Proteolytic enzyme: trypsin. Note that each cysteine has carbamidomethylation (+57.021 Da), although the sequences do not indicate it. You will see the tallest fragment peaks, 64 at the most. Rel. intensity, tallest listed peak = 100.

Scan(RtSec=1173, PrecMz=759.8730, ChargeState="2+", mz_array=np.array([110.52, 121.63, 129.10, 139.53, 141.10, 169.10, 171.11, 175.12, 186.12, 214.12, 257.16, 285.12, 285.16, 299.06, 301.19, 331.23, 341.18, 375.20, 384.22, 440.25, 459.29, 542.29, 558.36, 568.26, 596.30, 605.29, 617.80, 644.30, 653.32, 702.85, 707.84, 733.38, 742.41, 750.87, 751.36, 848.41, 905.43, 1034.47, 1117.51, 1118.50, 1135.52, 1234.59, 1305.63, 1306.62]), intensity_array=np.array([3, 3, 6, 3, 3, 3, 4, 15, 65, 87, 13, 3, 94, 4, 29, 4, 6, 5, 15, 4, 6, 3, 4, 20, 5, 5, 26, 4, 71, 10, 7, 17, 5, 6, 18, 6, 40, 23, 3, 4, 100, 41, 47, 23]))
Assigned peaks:
175.12 → y(1) +R
375.20 → y(3) +AE
605.29 → y(5) +TE
733.38 → y(6) +K
848.41 → y(7) +D
905.43 → y(8) +G
1034.47 → y(9) +E
1135.52 → y(10) +T
568.26 → y(10)++
1234.59 → y(11) +V
617.80 → y(11)++
1305.63 → y(12) +A
653.32 → y(12)++
702.85 → y(13)++ +V
214.12 → b(2) +NV
285.16 → b(3) +A
384.22 → b(4) +V
1117.51 → y(10)-H2O
1118.50 → y(10)-NH3
644.30 → y(12)-H2O++
596.30 → b(6)-H2O
186.12 → a(2)
257.16 → a(3)
750.87 → p-H2O++
751.36 → p-NH3++
171.11 → internal-VA
Possible peptides:
1) NVAVTEGDKTEAER | confident, 99%
PTMs: none
Formula: C61H103N19O26
Theoretical neutral mass: 1517.7322 Da
Error: -0.5 ppm
Bond coverage: 11 of 13
Neutral mass: 1517.731 Da
Residues whose order the peaks leave open: T10-E11, A12-E13